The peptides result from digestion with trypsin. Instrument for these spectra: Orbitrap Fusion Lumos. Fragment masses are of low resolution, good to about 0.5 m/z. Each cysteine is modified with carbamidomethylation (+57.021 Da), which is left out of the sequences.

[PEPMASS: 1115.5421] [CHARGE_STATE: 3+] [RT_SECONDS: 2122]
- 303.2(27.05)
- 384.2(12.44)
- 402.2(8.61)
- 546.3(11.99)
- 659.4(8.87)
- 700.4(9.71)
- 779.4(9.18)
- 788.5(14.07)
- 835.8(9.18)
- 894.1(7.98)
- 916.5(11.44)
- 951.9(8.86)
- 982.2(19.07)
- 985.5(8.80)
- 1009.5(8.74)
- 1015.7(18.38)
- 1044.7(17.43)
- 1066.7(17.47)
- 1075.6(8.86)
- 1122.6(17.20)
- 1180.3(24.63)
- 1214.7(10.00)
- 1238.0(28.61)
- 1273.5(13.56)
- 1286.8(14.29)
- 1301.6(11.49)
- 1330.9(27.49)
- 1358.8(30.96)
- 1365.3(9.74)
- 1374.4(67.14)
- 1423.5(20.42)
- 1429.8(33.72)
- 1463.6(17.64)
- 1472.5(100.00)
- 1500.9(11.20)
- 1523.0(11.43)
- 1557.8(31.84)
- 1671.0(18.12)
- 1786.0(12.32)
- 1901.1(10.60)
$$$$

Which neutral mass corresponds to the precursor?
The value is 3343.604 Da, the product of (m/z − 1.00728) and 3.

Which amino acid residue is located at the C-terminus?
Arginine, R.

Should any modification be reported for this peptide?
Modifications to report: none.

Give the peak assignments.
[(303.2, "y2 +QR"), (546.3, "y5 +AGD"), (659.4, "y6 +I"), (788.5, "y7 +E"), (916.5, "y8 +K"), (1044.7, "y9 +Q"), (1301.6, "y12 +SVA"), (1358.8, "y13 +G"), (1429.8, "y14 +A"), (1500.9, "y15 +A"), (1557.8, "y16 +G"), (779.4, "y16++"), (1671.0, "y17 +L"), (835.8, "y17++"), (1786.0, "y18 +D"), (1901.1, "y19 +D"), (1122.6, "y22++ +LTE"), (1180.3, "y23++ +D"), (1238.0, "y24++ +D"), (1330.9, "y26++ +SV"), (1374.4, "y27++ +S"), (1423.5, "y28++ +V"), (1472.5, "y29++ +P"), (982.2, "y29+++"), (1523.0, "y30++ +T"), (402.2, "b5"), (1365.3, "y27-H2O++"), (384.2, "b5-H2O"), (1015.7, "y20++ or y30+++"), (1214.7, "y11 or b13")]

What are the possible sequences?
- ATGATPVSSVDDLTEDDLGAAGSVAQKEIAGDQR: almost certain

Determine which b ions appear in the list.
b5.

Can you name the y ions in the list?
y2, y5, y6, y7, y8, y9, y12, y13, y14, y15, y16, y17, y18, y19, y22, y23, y24, y26, y27, y28, y29 and y30.

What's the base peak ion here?
You are looking at y29++ at m/z 1472.5, which corresponds to the last 29 residues (PVSSVDDLTEDDLGAAGSVAQKEIAGDQR), charge 2+.